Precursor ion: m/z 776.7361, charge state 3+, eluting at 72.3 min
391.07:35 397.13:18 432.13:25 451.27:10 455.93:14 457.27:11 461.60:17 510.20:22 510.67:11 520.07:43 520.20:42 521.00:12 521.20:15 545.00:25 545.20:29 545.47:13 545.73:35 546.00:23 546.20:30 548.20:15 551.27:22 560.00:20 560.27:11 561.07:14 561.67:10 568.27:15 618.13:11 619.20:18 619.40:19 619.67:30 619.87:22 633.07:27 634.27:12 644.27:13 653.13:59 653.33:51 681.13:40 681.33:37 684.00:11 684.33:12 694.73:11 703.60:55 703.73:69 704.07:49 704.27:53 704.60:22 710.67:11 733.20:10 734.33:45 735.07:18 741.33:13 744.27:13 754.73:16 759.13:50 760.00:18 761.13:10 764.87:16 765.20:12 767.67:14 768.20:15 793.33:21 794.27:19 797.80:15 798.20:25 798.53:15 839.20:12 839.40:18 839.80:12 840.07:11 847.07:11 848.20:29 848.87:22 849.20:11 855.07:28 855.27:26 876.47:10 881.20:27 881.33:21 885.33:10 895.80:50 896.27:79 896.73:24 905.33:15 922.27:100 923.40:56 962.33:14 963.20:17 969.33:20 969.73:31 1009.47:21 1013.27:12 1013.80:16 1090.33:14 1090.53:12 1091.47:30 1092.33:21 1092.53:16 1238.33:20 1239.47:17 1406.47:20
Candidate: (tmtpro)-FVK(glut)EPAFEDITLESER (prob. 90%)
Calculated mass: 2327.1857 Da
Precursor error: +0.3 ppm
Backbone bonds with an ion: 11 of 15
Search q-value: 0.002
Source protein: Pre-mRNA-processing factor 40 homolog A (PRPF40A, O75400)
Residues: 774-789
Species: Homo sapiens
Precursor neutral mass: 2327.186 Da
Order not shown by the fragments: F1-V2, T11-L12, S14-R16
Fragment matches: {"703.73": "y12 2+", "734.33": "y6", "520.07": "y4", "545.73": "b6 2+", "391.07": "y3", "969.73": "b13 2+", "1091.47": "y9", "551.27": "b2", "619.87": "y10 2+", "510.20": "b5 2+", "1092.33": "y9 13C", "793.33": "b3", "619.40": "b7 2+", "397.13": "b3 2+", "797.80": "b10 2+", "768.20": "y13 2+", "962.33": "y8", "741.33": "b9 2+", "1090.53": "b6", "684.00": "b8 2+"}

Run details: Sample origin: Homo sapiens. The protease used was trypsin. Precursors were fragmented using CID; instrument: Orbitrap Fusion Lumos. Fragment tolerance: 0.5 m/z.